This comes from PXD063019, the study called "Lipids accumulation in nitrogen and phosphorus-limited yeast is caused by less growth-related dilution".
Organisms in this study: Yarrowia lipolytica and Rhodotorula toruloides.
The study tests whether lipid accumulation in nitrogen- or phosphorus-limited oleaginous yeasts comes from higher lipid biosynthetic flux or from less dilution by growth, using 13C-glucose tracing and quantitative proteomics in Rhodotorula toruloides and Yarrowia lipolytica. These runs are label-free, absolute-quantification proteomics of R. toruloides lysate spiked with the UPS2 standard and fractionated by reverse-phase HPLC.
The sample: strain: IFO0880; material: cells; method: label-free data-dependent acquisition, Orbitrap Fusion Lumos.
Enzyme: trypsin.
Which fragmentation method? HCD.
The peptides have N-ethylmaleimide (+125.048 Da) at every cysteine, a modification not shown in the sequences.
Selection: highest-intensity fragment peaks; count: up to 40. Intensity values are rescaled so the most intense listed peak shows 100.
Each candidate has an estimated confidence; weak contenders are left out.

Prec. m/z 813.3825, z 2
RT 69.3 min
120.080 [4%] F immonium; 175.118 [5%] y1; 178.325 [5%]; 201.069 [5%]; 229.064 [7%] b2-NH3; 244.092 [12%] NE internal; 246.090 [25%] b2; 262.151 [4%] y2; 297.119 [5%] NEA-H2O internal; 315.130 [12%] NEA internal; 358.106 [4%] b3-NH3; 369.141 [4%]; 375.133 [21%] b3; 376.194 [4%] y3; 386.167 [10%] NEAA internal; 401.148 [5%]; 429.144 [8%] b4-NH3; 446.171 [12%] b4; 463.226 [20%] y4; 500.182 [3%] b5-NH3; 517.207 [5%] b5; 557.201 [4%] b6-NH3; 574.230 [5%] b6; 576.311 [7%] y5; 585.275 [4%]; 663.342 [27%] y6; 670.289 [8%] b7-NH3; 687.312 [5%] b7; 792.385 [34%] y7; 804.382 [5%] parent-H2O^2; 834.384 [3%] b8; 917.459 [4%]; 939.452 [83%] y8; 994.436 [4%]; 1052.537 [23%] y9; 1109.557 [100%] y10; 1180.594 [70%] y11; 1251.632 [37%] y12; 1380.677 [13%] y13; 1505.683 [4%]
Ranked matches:
1. MNEAAGLFESISNSR: firm
Mods: none
Elemental formula: C67H108N20O25S
Intensity explained: 95%
Bonds covered: 13 of 14
Observed mass: 1624.750 Da